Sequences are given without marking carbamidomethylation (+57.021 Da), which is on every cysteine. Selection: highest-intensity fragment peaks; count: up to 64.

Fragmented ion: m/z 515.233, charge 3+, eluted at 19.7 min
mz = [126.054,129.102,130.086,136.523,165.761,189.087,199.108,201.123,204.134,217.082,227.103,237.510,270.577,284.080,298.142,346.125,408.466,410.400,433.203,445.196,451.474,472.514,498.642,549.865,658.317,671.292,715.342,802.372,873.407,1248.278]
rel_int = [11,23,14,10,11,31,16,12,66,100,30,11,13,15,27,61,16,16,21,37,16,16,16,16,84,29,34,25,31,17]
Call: SEEVPEASGPQNDGK
Estimated probability: 0.99
Elemental formula: C62H98N18O28 | Bond coverage: 9 of 14 | From protein: Protein SSX2 (SSX2, Q16385) | Residues: 123-137 | Observed mass: 1542.677 Da
Fragment assignments: b_2 (217.082), y_6 (658.317), y_2 (204.134), b_3 (346.125), b_4 (445.196), y_7 (715.342), y_9 (873.407), a_2 (189.087), internal-PE (227.103), b_6 (671.292), internal-PEA (298.142), y_8 (802.372), y_1-18 (129.102), y_4 (433.203), internal-PE-28 (199.108), y_1-17 (130.086)

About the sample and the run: Sample organism: Homo sapiens. Precursors were fragmented using HCD.